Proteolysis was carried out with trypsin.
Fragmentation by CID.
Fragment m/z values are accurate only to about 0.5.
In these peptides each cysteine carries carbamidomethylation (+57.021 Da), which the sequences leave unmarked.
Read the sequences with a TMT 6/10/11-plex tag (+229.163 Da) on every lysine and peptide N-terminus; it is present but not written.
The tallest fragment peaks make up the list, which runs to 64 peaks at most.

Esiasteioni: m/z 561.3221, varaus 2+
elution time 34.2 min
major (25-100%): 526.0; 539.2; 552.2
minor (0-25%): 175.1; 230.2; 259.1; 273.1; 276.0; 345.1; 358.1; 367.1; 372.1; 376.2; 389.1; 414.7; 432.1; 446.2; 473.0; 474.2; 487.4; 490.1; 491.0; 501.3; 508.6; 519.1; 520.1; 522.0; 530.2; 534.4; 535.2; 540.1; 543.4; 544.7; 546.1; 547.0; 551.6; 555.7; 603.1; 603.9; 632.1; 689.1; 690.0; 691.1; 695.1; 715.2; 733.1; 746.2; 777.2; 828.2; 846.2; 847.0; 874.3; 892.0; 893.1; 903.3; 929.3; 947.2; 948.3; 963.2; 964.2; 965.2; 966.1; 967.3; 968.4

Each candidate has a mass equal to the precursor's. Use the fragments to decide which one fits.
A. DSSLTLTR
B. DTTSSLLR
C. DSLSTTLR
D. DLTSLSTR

A, which is DSSLTLTR.

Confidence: 99%
Interpreted peaks: y1 = 175.1, y2 = 276.0, y3 = 389.1, y4 = 490.1, y5 = 603.1, y7 = 777.2, b1 = 345.1, b2 = 432.1, b3 = 519.1, b4 = 632.1, b5 = 733.1, b6 = 846.2, b7 = 947.2, y4-NH3 = 473.0, b5-H2O = 715.2, b6-H2O = 828.2, b7-H2O = 929.3, a3 = 491.0, precursor-H2O++ = 552.2, b3 M+1 = 520.1, y5 M+1 = 603.9, b7 M+1 = 948.3